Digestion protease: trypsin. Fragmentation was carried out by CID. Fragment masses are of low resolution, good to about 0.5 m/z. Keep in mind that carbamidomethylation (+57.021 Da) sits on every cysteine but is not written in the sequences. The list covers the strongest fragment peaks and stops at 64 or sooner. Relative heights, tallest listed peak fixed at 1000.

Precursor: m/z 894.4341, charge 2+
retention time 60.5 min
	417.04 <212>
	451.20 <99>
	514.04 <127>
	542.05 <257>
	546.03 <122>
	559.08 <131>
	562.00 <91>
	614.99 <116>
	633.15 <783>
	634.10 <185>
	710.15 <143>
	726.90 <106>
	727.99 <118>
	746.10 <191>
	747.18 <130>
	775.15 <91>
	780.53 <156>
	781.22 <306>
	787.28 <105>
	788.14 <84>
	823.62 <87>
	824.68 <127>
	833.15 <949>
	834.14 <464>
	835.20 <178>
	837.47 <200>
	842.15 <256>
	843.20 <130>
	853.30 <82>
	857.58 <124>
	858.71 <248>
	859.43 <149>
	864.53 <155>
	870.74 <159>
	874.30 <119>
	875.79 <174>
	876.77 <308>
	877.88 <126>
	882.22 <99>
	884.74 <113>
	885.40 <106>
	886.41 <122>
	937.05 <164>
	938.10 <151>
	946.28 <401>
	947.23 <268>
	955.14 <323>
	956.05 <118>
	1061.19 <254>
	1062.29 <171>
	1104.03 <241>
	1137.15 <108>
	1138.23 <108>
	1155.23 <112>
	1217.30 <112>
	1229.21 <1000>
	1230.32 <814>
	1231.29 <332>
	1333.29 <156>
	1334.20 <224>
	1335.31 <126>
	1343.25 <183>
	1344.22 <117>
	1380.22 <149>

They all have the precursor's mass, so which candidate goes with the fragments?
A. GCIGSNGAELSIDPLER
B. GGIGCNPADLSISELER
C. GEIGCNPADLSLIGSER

It is B, GGIGCNPADLSISELER. Matching the b and y ions to the spectrum gives 2 for A, 17 for B and 2 for C.

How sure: 99%
Ions assigned: 417.04 (y3 +LER), 546.03 (y4 +E), 633.15 (y5 +S), 746.10 (y6 +I), 833.15 (y7 +S), 946.28 (y8 +L), 1061.19 (y9 +D), 1229.21 (y11 +PA), 1343.25 (y12 +N), 781.22 (y14++ +GC), 559.08 (b6), 726.90 (b8 +PA), 842.15 (b9 +D), 955.14 (b10 +L), 1155.23 (b12 +SI), 542.05 (b6-NH3), 1138.23 (b12-NH3), 614.99 (y5-H2O or y11++), 885.40 (prec-H2O++), 634.10 (y5 M+1), 834.14 (y7 M+1), 843.20 (b9 M+1), 947.23 (y8 M+1), 956.05 (b10 M+1), 1062.29 (y9 M+1), 1230.32 (y11 M+1), 1344.22 (y12 M+1)